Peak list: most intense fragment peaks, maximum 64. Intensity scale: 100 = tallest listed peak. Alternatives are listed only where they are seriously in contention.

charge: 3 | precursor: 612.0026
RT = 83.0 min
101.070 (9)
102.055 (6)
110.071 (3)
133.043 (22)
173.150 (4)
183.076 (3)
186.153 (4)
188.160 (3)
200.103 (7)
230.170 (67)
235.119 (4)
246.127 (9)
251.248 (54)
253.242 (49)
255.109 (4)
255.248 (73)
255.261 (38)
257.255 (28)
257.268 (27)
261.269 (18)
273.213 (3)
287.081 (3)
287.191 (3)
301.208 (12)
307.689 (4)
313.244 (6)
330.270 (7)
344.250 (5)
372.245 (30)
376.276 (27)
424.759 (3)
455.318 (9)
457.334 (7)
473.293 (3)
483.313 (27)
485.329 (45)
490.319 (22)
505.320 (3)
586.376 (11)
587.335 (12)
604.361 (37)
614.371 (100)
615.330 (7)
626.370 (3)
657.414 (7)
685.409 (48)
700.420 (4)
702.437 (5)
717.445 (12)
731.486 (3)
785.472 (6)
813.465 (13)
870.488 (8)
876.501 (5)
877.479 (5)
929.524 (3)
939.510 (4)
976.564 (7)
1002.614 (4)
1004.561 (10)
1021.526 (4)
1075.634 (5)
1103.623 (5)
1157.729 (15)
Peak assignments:
376.276 y1 +K(tmt)
490.319 y2 +N
604.361 y3 +N
717.445 y4 +L
877.479 y5 +C(cam)
1021.526 y7 +GS
301.208 b1 +(tmt)-A
372.245 b2 +A
485.329 b3 +L
614.371 b4 +E
685.409 b5 +A
813.465 b6 +Q
870.488 b7 +G
473.293 y2-17
587.335 y3-17
700.420 y4-17
939.510 b8-18
273.213 a1
344.250 a2
457.334 a3
586.376 a4
657.414 a5
785.472 a6
200.103 internal AQ
101.070 Q immonium
102.055 E immonium
133.043 C(cam) immonium
230.170 tag ion
Best candidate: (tmt)-AALEAQGSC(cam)LNNK(tmt)
Match probability: 99%
Alternative assignments: none in contention
Chemical formula: C71[13C]8H134N20[15N]2O25S
Theoretical neutral mass: 1832.9820 Da
Bond coverage: 12 of 12
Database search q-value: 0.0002
Neutral mass: 1832.986 Da
Probable second peptide in the scan: (tmt)-K(tmt)C(cam)EQVLIEK(tmt) (3+, m/z 612.04): y2 505.320, y4 731.486, b3 876.501, b4 1004.561, b5 1103.623

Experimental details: Sample origin: Cyprinodon variegatus. Conditions of this sample: run type: fraction series; material: liver; sex: male; TMT mix: 5 ethinyl estradiol 100 ng/L pools and 5 solvent control (DMSO) pools; time: 7 days exposure. Enzyme: trypsin. Instrument for these spectra: LTQ Orbitrap Elite.